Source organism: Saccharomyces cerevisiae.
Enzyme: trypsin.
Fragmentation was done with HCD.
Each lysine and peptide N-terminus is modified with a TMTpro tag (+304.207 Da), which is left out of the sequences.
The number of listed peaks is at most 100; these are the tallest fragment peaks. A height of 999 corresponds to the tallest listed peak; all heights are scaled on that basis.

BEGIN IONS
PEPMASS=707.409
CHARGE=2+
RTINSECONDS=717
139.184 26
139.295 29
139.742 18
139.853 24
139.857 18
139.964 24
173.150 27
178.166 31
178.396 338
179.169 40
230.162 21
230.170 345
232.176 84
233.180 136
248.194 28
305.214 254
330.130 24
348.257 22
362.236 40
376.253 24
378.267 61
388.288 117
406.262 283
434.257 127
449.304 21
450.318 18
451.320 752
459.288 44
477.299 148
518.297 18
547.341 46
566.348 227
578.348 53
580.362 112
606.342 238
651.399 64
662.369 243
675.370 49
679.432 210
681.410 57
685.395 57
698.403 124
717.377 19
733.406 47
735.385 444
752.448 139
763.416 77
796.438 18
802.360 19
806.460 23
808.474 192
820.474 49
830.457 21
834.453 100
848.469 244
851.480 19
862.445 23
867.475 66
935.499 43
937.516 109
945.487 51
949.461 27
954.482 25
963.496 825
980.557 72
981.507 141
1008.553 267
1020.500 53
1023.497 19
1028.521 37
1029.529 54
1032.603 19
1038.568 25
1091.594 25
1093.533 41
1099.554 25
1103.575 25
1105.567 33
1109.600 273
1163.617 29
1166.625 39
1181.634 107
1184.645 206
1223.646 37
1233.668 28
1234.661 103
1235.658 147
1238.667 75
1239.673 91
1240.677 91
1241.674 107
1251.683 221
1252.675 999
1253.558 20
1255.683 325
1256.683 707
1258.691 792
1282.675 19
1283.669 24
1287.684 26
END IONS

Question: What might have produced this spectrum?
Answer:
#1 TAEELDK, probability 99%

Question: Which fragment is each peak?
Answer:
mz,ion
305.214,cleaved tag
330.130,internal-AEE
378.267,a1+
406.262,b1+
449.304,a2+
451.320,y1+
459.288,b2-H2O+
477.299,b2+
566.348,y2+
578.348,a3+
606.342,b3+
679.432,y3+
698.403,prec-H2O++
717.377,b4-H2O+
735.385,b4+
808.474,y4+
820.474,a5+
830.457,b5-H2O+
848.469,b5+
935.499,a6+
937.516,y5+
945.487,b6-H2O+
963.496,b6+
1008.553,y6+

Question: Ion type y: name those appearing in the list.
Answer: y1, y2, y3, y4, y5 and y6.

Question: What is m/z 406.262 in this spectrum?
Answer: m/z 406.262 is assigned as b1+, that is, the first residue (T), charge 1+.

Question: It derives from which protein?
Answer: Histone H2A.Z-specific chaperone CHZ1 (CHZ1, P40019), residues 117 to 123.

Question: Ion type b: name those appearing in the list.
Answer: b1, b2, b3, b4, b5 and b6.